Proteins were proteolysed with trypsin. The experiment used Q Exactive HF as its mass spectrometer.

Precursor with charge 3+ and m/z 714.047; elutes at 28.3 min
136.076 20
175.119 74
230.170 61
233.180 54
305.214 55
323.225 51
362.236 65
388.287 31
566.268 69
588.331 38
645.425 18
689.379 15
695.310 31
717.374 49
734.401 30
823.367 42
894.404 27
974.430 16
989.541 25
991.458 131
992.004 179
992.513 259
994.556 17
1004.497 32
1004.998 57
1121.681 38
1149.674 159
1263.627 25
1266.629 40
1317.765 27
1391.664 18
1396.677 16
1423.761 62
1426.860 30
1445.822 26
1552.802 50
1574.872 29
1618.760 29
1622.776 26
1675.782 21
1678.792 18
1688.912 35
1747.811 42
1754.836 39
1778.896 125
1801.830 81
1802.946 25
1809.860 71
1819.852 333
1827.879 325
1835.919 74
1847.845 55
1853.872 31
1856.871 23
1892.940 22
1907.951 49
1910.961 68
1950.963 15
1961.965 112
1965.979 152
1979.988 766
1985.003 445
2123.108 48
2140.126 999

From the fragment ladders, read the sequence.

The precursor has m/z 714.047 and charge 3+, which gives a neutral mass of 2139.119 Da.

y ladder (C-terminus first), start = water + proton (19.018):
y1 175.119: +156.101 = R
y? 566.268: +391.149 = a gap of unknown composition
y? 695.310: +129.042 = E
y? 823.367: +128.057 = Q
y? 894.404: +71.037 = A
y? 991.458: +97.054 = P
y? 1423.761: +432.303 = K(+304.21)
y? 1552.802: +129.041 = E
y? 1778.896: +226.094 = a gap that fits E + P (order open)
Final y -> MH+: 361.23 = G with the terminal +304.21

The b series is read from the N-terminus and starts from a proton (1.007):
b1 362.236: +361.229 = G with the terminal +304.21
b3 588.331: +226.095 = a gap that fits E + P (order open)
b4 717.374: +129.043 = E
b5 1149.674: +432.300 = K(+304.21)
b7 1317.765: +168.091 = a gap that fits A + P (order open)
b8 1445.822: +128.057 = Q
b9 1574.872: +129.050 = E
b10 1688.912: +114.040 = N
b11 1802.946: +114.034 = N
How far from the last b ion to MH+ minus water? 319.17 = a gap that fits R + Y (order open)

Between the cleavages of b 1802.946 and y 175.119, by the precursor mass: 163.07 = Y

Partial sequence: (+304.21)-G<gap 226.095>EK(+304.21)PAQENNYR.

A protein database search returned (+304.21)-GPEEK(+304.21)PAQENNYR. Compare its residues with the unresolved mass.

226.095 = PE (calculated 226.095)
Calculated mass 2139.121 Da; observed 2139.119 Da.

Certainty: 99%
Peak labels:
m/z 175.119: y1
m/z 566.268: y4
m/z 695.310: y5
m/z 823.367: y6
m/z 894.404: y7
m/z 991.458: y8
m/z 1423.761: y9
m/z 1552.802: y10
m/z 1778.896: y12
m/z 362.236: b1
m/z 588.331: b3
m/z 717.374: b4
m/z 1149.674: b5
m/z 1317.765: b7
m/z 1445.822: b8
m/z 1574.872: b9
m/z 1688.912: b10
m/z 1802.946: b11
m/z 974.430: y8-NH3
m/z 689.379: a4
m/z 1121.681: a5
m/z 2140.126: prec
m/z 136.076: Imm-Y
m/z 305.214: intact tag